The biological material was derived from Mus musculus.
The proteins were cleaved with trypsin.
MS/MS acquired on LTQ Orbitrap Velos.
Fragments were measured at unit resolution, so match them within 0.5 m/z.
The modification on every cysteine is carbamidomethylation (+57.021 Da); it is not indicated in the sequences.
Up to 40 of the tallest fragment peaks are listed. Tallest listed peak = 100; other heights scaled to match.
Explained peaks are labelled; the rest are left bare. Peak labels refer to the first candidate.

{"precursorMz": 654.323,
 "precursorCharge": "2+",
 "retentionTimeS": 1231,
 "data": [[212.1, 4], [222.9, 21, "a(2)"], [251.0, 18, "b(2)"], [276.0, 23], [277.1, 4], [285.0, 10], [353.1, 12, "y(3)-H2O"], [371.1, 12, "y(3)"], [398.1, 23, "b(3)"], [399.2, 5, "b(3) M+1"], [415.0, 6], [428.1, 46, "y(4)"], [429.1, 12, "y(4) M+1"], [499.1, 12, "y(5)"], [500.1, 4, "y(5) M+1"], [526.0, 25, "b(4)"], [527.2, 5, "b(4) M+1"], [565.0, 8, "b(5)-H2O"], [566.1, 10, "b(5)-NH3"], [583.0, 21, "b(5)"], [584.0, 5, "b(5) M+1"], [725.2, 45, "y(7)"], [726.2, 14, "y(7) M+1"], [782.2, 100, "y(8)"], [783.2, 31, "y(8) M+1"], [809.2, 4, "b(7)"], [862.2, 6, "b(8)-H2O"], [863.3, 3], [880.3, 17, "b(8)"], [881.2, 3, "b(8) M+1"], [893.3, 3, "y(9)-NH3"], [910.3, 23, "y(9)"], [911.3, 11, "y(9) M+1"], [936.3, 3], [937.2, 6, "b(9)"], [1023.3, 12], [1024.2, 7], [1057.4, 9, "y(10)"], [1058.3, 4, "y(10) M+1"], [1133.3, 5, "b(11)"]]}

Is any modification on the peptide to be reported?
No, there is none to report.

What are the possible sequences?
1) SYFQGPEAGPVR 99%

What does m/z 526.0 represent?
That peak, m/z 526.0, is b(4): the first 4 residues (SYFQ), charge 1+.

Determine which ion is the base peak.
Assignment for m/z 782.2: y(8), i.e. the last 8 residues (GPEAGPVR), charge 1+.

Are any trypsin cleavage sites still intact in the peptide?
No, none.

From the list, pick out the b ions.
b2, b3, b4, b5, b7, b8, b9 and b11.